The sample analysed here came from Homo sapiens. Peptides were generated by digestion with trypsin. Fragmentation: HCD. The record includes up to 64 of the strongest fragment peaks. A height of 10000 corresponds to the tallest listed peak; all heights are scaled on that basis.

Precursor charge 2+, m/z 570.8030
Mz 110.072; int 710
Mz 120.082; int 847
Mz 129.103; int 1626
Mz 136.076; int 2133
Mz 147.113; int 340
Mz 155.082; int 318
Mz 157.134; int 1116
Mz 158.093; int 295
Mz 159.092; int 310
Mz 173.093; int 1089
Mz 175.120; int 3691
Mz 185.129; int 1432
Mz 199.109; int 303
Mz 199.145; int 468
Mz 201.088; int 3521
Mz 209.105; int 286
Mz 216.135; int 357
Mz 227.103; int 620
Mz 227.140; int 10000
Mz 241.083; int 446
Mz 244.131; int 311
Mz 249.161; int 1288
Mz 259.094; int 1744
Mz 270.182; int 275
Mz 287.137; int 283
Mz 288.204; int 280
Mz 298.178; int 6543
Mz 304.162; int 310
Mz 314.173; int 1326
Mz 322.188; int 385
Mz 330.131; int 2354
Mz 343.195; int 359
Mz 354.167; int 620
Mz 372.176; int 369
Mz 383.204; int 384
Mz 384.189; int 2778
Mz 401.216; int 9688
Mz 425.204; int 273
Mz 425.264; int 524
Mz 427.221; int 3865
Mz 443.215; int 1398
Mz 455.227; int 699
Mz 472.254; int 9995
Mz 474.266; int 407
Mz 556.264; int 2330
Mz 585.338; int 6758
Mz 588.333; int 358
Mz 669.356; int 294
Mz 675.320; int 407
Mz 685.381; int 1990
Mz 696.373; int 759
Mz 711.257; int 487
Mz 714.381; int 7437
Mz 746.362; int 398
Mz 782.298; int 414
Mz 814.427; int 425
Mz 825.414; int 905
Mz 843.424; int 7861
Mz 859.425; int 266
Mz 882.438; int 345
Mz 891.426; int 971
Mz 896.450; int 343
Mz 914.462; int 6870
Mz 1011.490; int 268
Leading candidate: [+42.0106]-AIAEELAPER [almost certain, 99%]
Modifications: acetylation on the N-terminus; Molecular formula: C49H81N13O18; Monoisotopic mass: 1139.5823 Da; Mass error: +8.1 ppm; Intensity explained: 85%; Bond coverage: 8 of 9
Assignments: 175.120 = y1, 304.162 = y2, 401.216 = y3, 472.254 = y4, 585.338 = y5, 714.381 = y6, 843.424 = y7, 914.462 = y8, 227.140 = b2, 298.178 = b3, 427.221 = b4, 556.264 = b5, 158.093 = y1-NH3, 287.137 = y2-NH3, 383.204 = y3-H2O, 384.189 = y3-NH3, 455.227 = y4-NH3, 696.373 = y6-H2O, 825.414 = y7-H2O, 896.450 = y8-H2O, 199.145 = a2, 270.182 = a3, 157.134 = internal-IA-CO, 173.093 = internal-AE-CO, 185.129 = internal-IA, 199.109 = internal-PE-CO, 201.088 = internal-AE, 227.103 = internal-PE, 241.083 = internal-EE-H2O, 259.094 = internal-EE, 314.173 = internal-IAE, 330.131 = internal-AEE, 354.167 = internal-EEL-H2O, 372.176 = internal-EEL, 443.215 = internal-IAEE